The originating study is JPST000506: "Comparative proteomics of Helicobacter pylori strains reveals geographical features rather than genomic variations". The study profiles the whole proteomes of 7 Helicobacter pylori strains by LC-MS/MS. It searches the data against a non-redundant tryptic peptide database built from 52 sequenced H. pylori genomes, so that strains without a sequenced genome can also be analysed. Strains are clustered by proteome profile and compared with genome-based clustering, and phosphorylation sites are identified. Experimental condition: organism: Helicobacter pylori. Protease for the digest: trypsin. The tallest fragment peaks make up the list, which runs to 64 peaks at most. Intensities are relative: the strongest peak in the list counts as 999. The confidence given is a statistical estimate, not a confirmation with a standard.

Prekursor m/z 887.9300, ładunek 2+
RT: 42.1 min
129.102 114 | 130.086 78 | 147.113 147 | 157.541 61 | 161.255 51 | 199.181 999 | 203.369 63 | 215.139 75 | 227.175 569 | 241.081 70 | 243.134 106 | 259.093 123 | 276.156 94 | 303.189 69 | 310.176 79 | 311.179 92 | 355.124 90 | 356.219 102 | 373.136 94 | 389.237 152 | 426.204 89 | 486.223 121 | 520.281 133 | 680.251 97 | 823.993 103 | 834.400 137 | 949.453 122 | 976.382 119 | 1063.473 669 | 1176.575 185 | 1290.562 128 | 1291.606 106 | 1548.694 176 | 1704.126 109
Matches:
  IIEENLNDENAMLEK - highly likely, 95%
Bonds covered: 9 of 14; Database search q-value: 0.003; Source protein: Tryptophan synthase alpha chain (trpA, A0A2A6WP11); Protein positions: 238-252; Species: Helicobacter pylori; Order not fixed by the main ion series: E4-N5, N7-D8, E9-A11
Annotation: 147.113 (y1) | 276.156 (y2) | 389.237 (y3) | 520.281 (y4) | 834.400 (y7) | 1063.473 (y9) | 1176.575 (y10) | 1548.694 (y13) | 227.175 (b2) | 356.219 (b3) | 129.102 (y1-H2O) | 130.086 (y1-NH3) | 199.181 (a2) | 215.139 (int(IE-CO)) | 241.081 (int(EE-H2O)) | 243.134 (int(IE)) | 259.093 (int(EE)) | 355.124 (int(EEN-H2O)) | 373.136 (int(EEN)) | 486.223 (int(IEEN))